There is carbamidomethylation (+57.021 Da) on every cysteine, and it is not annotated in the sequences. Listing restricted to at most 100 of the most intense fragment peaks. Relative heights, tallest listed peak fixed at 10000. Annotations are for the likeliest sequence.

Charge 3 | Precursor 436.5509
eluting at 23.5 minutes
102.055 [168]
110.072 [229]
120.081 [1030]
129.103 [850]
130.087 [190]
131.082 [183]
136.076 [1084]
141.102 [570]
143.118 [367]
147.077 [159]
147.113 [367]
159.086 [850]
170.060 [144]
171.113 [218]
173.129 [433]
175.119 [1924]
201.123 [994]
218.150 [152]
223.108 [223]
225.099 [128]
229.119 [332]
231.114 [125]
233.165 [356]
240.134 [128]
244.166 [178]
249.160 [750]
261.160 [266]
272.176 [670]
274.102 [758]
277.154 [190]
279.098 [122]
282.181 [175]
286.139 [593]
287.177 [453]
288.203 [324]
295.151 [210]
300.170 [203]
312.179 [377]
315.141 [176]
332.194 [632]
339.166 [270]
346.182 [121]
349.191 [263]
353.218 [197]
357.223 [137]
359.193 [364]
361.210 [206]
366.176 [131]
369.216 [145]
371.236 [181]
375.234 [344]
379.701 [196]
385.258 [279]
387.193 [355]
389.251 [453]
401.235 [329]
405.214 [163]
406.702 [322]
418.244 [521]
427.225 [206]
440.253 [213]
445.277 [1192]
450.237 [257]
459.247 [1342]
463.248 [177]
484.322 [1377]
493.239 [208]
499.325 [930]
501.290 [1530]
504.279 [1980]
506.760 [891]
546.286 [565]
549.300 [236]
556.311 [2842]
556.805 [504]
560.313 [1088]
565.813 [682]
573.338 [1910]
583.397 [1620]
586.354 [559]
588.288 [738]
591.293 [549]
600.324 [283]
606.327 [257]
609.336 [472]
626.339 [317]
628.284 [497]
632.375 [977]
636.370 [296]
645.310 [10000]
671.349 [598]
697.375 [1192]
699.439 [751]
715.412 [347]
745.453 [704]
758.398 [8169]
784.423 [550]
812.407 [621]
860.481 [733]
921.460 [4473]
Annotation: {"E immonium": 102.055, "H immonium": 110.072, "F immonium": 120.081, "a2": 131.082, "Y immonium": 136.076, "internal LG-CO": 143.118, "internal LG": 171.113, "y1": 175.119, "internal DI-CO": 201.123, "internal DI": 229.119, "internal IY-CO": 249.160, "b3": 274.102, "internal IY": 277.154, "y4-NH3++": 286.139, "y2-NH3": 295.151, "y2": 312.179, "a4": 359.193, "y6++": 379.701, "b4": 387.193, "y3": 459.247, "y4": 588.288, "y5-NH3": 628.284, "y5": 645.310, "y6": 758.398, "y7": 921.460}
Proposed peptides:
  TGDIYLGEFHR, probability 99%
Monoisotopic mass: 1306.6306 Da | Error: +0.2 ppm | Explained intensity: 47% | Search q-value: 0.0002 | Measured neutral mass: 1306.631 Da | Residues the ladder does not order: T1-D3

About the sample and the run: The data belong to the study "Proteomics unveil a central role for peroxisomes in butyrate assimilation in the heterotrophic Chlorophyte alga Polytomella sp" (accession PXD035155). Source organism: Polytomella sp. SAG 198.80. Conditions of this sample: strain: SAG 198.80; material: cells; medium: HAP medium with acetate (1 gC/L); time: exponential growth phase. For digestion, trypsin was used. Acquired on Q Exactive HF.